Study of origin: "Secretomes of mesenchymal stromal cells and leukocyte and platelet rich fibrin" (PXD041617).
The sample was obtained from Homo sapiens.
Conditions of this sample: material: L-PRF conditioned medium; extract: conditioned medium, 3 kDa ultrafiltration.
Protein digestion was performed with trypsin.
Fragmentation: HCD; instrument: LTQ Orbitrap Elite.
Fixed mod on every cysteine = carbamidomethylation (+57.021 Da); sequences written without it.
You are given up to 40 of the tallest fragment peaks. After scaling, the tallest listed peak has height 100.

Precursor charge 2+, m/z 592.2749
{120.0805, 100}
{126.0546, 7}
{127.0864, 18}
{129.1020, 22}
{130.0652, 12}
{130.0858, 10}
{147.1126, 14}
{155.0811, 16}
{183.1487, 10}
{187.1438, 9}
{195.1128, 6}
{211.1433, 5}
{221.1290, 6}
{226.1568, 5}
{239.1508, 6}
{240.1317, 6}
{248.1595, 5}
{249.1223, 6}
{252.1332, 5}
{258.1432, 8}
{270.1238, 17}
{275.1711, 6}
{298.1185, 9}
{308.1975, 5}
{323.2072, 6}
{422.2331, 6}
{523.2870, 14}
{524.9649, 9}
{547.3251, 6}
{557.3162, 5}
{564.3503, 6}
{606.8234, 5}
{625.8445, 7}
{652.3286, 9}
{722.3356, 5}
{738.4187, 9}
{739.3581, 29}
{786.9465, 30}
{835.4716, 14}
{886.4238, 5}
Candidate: [Glu->pyro-Glu]-EWFSETFQK
Confidence: medium, 75%
Alternative assignments: another sequence or form (very low, 25%)
Explained peaks:
{120.0805, 100} [immonium F]
{126.0546, 7} [?]
{127.0864, 18} [?]
{129.1020, 22} [y1-H2O]
{130.0652, 12} [?]
{130.0858, 10} [y1-NH3]
{147.1126, 14} [y1]
{155.0811, 16} [?]
{183.1487, 10} [?]
{187.1438, 9} [?]
{195.1128, 6} [?]
{211.1433, 5} [?]
{221.1290, 6} [int. TF-CO]
{226.1568, 5} [?]
{239.1508, 6} [?]
{240.1317, 6} [?]
{248.1595, 5} [?]
{249.1223, 6} [int. TF]
{252.1332, 5} [?]
{258.1432, 8} [y2-NH3]
{270.1238, 17} [a2]
{275.1711, 6} [y2]
{298.1185, 9} [b2]
{308.1975, 5} [?]
{323.2072, 6} [?]
{422.2331, 6} [?]
{523.2870, 14} [y4]
{524.9649, 9} [?]
{547.3251, 6} [?]
{557.3162, 5} [?]
{564.3503, 6} [?]
{606.8234, 5} [?]
{625.8445, 7} [?]
{652.3286, 9} [y5]
{722.3356, 5} [y6-NH3]
{738.4187, 9} [?]
{739.3581, 29} [y6]
{786.9465, 30} [?]
{835.4716, 14} [?]
{886.4238, 5} [y7]